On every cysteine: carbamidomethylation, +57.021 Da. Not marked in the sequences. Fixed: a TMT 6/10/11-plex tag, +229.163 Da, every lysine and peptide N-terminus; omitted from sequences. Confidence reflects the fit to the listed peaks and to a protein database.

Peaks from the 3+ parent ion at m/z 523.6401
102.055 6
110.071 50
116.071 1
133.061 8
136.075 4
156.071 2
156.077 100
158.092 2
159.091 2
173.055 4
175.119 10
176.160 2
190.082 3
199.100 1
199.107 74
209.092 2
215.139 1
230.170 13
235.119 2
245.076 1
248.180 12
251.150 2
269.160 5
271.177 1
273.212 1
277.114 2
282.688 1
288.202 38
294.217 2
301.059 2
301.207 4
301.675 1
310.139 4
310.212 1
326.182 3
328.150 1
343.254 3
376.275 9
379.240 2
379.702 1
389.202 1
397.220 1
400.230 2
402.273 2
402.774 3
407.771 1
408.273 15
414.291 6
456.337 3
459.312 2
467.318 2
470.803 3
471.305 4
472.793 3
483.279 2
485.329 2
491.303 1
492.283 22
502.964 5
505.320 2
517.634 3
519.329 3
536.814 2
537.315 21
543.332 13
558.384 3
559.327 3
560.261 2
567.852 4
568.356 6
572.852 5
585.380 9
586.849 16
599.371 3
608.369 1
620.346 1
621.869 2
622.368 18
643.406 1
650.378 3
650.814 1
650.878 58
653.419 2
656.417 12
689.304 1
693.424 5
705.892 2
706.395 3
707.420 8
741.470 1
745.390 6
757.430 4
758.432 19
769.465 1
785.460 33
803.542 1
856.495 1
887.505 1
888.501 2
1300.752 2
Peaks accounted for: y1 at 156.077; y2 at 269.160; y3 at 326.182; y4 at 397.220; b1(2+) at 294.217; b3(2+) at 408.273; b4(2+) at 472.793; b5(2+) at 537.315; b6(2+) at 586.849; b7(2+) at 622.368; b8 at 1300.752; b8(2+) at 650.878; b9(2+) at 707.420; y2-H2O at 251.150; parent-H2O(3+) at 517.634; int. DE at 245.076; Imm-E at 102.055; Imm-H at 110.071; tag ion at 230.170
Call: KLDEEVAGLH
Certainty: 0.99
Modifications: only the fixed ones; Formula: C64[13C]8H119N15[15N]2O21; Calculated monoisotopic mass: 1567.8976 Da; Mass error: +0.6 ppm; Share of listed intensity explained: 44%; Cleavages seen: 8 of 9; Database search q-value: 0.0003; Protein: Adenosylhomocysteinase (ahcY, A0A6P1ZNC1); Protein positions: 434-443; Observed mass: 1567.898 Da

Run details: The sample originates from Oceanidesulfovibrio marinus. Conditions of this sample: run type: fraction series; strain: CS1; material: cells. Digestion enzyme: trypsin. Data were collected with HCD fragmentation on Q Exactive Plus.